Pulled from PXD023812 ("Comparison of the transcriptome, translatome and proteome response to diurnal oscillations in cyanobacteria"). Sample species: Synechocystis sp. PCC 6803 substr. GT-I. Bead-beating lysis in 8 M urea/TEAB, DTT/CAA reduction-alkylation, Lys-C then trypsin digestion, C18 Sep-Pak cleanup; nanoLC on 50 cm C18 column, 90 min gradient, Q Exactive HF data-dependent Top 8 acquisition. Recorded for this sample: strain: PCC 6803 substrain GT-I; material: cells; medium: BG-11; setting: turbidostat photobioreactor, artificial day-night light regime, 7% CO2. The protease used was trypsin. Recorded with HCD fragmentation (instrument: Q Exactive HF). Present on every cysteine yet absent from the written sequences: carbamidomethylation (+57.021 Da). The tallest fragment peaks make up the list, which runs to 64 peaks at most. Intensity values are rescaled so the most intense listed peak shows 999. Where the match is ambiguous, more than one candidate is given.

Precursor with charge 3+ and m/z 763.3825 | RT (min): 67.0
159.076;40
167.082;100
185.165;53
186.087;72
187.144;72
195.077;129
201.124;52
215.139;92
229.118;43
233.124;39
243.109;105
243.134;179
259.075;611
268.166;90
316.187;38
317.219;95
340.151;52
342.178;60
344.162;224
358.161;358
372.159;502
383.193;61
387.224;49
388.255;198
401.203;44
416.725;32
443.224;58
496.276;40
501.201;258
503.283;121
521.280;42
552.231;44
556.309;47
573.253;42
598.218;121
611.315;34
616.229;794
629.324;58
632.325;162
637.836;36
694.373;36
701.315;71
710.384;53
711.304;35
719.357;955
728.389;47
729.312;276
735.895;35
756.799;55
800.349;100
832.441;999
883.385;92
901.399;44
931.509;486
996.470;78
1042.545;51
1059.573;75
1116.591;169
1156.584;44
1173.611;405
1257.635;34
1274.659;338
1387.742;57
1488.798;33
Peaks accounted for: {"317.219": "y_3", "388.255": "y_4", "503.283": "y_5", "632.325": "y_6", "719.357": "y_7", "832.441": "y_8", "416.725": "y_8²⁺", "931.509": "y_9", "1059.573": "y_10", "1116.591": "y_11", "1173.611": "y_12", "1274.659": "y_13", "637.836": "y_13²⁺", "1387.742": "y_14", "694.373": "y_14²⁺", "1488.798": "y_15", "259.075": "b_2", "372.159": "b_3", "501.201": "b_4", "616.229": "b_5", "729.312": "b_6", "800.349": "b_7", "901.399": "b_8", "1042.545": "y_10-NH3", "521.280": "y_10-H2O²⁺", "1156.584": "y_12-NH3", "1257.635": "y_13-NH3", "629.324": "y_13-NH3²⁺", "735.895": "y_15-H2O²⁺", "195.077": "b_2-CH4SO", "552.231": "b_5-CH4SO", "598.218": "b_5-H2O", "711.304": "b_6-H2O", "883.385": "b_8-H2O", "996.470": "b_9-H2O", "344.162": "a_3", "701.315": "a_6", "159.076": "TG internal", "186.087": "GQ internal", "187.144": "TL-CO internal", "201.124": "IS internal", "215.139": "TL internal", "229.118": "DI internal", "243.109": "GGQ internal", "243.134": "LE internal", "316.187": "TLT internal", "340.151": "LED-H2O internal", "342.178": "GGQV internal", "358.161": "LED internal", "387.224": "ATLT internal", "401.203": "DIAT internal"}
First choice: [Gln->pyro-Glu]-QM[Oxidation]LEDIATLTGGQVISEDAGLK
ID confidence: secure, 99%
Mods: cyclisation to pyroglutamate on the N-terminus and oxidation on M2 | Formula: C97H162N24O37S | Calculated mass: 2287.1253 Da | Bond coverage: 18 of 21 | Protein: Chaperonin GroEL 1 (groEL1, Q05972) | Taxon: Synechocystis sp.